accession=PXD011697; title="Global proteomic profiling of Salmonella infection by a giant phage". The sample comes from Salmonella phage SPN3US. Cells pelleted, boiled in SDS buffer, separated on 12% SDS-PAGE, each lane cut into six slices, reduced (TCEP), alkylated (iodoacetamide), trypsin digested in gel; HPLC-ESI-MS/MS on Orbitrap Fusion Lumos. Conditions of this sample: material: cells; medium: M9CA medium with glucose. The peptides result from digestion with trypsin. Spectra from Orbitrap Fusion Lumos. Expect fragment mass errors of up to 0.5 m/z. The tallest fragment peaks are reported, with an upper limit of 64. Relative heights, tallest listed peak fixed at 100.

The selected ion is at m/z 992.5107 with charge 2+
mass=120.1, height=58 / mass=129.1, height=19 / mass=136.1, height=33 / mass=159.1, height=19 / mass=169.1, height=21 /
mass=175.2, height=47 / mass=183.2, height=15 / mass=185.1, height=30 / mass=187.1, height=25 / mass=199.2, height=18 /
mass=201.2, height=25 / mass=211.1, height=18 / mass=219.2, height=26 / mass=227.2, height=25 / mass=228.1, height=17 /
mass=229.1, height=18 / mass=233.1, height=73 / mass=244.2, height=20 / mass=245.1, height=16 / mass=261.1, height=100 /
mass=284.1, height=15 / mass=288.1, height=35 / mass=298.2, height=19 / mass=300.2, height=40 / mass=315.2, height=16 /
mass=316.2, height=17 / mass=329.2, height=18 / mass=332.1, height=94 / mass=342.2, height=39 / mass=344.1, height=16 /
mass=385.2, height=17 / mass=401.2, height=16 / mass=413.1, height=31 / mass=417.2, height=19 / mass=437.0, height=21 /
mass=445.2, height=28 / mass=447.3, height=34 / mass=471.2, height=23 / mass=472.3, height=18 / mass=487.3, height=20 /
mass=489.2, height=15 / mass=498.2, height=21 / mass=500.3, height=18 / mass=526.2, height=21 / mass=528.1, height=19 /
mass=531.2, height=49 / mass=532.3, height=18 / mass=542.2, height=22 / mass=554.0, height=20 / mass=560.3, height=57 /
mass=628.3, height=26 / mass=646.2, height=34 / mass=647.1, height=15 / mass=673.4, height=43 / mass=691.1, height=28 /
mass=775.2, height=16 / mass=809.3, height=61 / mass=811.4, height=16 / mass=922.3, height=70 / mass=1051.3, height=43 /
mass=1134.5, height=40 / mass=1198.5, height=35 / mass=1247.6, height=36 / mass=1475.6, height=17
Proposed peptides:
1) LFALDLLM[Oxidation]ELYDNEIR (99%)
Formula: C90H142N20O28S | Mass error: +2.3 ppm | Share of listed intensity explained: 51% | Bond coverage: 13 of 15 | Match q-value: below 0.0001 | Residues whose order the peaks leave open: L1-F2, N13-E14
Peak assignments: imm. F 120.1; imm. Y 136.1; y(1) 175.2; a(2) 233.1; b(2) 261.1; y(2) 288.1; b(3) 332.1; y(3) or a(4) 417.2; b(4) 445.2; y(8)^2 526.2; y(4) 531.2; b(5)-H2O 542.2; b(5) 560.3; y(5)-H2O 628.3; y(5) 646.2; y(5) M+1 647.1; b(6) 673.4; y(6) 809.3; y(7) 922.3; y(8) 1051.3; y(9) 1198.5